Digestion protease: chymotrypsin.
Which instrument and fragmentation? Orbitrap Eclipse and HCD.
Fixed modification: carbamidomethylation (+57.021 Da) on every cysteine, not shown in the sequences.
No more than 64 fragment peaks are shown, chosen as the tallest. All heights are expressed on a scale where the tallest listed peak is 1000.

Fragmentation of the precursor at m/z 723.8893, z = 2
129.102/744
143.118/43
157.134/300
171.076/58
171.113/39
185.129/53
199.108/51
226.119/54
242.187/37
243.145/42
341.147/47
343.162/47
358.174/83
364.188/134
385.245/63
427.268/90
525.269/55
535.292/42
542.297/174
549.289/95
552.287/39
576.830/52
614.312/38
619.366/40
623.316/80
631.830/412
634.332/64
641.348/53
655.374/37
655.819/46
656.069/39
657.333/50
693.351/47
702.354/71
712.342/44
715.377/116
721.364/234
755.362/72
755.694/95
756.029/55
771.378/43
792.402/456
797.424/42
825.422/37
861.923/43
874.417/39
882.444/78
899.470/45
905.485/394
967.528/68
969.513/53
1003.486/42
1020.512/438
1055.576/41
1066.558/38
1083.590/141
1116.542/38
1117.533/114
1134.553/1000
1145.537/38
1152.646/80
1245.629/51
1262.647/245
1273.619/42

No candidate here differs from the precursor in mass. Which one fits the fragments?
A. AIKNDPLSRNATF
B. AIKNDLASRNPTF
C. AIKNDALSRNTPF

The answer is B.

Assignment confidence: almost certain, 99%
Labelled peaks:
- 157.134: a(2)
- 171.113: internal PT-CO
- 185.129: b(2)
- 199.108: internal PT
- 242.187: internal IK
- 243.145: internal KN
- 343.162: internal NDL
- 358.174: internal KND
- 364.188: y(3)
- 427.268: b(4)
- 525.269: b(5)-NH3
- 542.297: b(5)
- 623.316: y(11)-NH3++
- 631.830: y(11)++
- 634.332: y(5)
- 641.348: b(12)++
- 655.374: b(6)
- 715.377: parent-NH3++
- 721.364: y(6)
- 792.402: y(7)
- 905.485: y(8)
- 1003.486: y(9)-NH3
- 1020.512: y(9)
- 1066.558: b(10)-NH3
- 1083.590: b(10)
- 1116.542: y(10)-H2O
- 1117.533: y(10)-NH3
- 1134.553: y(10)
- 1245.629: y(11)-NH3
- 1262.647: y(11)